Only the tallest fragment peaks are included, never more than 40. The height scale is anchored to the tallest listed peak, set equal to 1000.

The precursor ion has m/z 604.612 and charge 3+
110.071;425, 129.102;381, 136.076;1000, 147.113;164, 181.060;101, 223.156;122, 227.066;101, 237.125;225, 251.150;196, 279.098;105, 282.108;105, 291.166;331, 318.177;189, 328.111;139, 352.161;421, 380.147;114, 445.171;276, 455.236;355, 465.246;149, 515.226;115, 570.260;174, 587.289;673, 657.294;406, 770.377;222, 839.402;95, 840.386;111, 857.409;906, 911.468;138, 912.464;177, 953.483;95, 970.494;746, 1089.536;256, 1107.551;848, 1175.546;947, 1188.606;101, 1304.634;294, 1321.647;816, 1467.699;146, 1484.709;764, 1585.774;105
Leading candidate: [Gln->pyro-Glu]-QDTYDVHLSLSDHGNK - 0.99
Formula: C77H114N22O29; Monoisotopic mass: 1810.8122 Da; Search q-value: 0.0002
Peak annotations: 110.071 (H immonium) | 129.102 (y_1-H2O) | 136.076 (Y immonium) | 147.113 (y_1) | 223.156 (HL-CO internal) | 227.066 (b_2) | 251.150 (HL internal) | 279.098 (YD internal) | 318.177 (y_3) | 328.111 (b_3) | 352.161 (DVH internal) | 380.147 (DTY internal) | 455.236 (y_4) | 465.246 (DVHL internal) | 515.226 (YDVH internal) | 570.260 (y_5) | 657.294 (y_6) | 770.377 (y_7) | 839.402 (y_8-H2O) | 840.386 (y_8-NH3) | 857.409 (y_8) | 970.494 (y_9) | 1089.536 (y_10-H2O) | 1107.551 (y_10) | 1188.606 (y_11-H2O) | 1321.647 (y_12) | 1484.709 (y_13)

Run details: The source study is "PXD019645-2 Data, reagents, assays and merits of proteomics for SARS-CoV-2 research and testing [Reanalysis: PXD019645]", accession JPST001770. Digested with trypsin. Measurements were performed with Orbitrap Fusion Lumos as the instrument.